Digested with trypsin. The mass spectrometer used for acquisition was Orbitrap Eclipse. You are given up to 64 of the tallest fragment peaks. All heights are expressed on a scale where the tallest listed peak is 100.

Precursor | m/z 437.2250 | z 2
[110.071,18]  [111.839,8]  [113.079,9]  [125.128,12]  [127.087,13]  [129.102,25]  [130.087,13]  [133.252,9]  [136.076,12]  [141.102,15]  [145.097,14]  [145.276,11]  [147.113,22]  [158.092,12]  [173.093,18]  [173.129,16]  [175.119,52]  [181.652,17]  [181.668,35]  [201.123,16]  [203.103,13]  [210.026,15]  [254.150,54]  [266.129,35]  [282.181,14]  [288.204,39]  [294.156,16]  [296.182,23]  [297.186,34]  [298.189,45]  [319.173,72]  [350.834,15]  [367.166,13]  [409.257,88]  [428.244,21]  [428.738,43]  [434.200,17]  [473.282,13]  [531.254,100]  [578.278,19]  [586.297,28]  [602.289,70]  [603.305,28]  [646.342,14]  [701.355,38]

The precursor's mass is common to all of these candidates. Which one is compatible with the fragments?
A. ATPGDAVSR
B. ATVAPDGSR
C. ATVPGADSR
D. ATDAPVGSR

Result: B, ATVAPDGSR. Compare the matched b and y ions: 3 for A, 8 for B, 4 for C and 4 for D.

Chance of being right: 0.99
Marked peaks:
- a2, 145.097
- y1-NH3, 158.092
- b2, 173.093
- y1, 175.119
- b3-H2O, 254.150
- y5(2+), 266.129
- y3, 319.173
- y4, 434.200
- y5, 531.254
- y6, 602.289
- y7, 701.355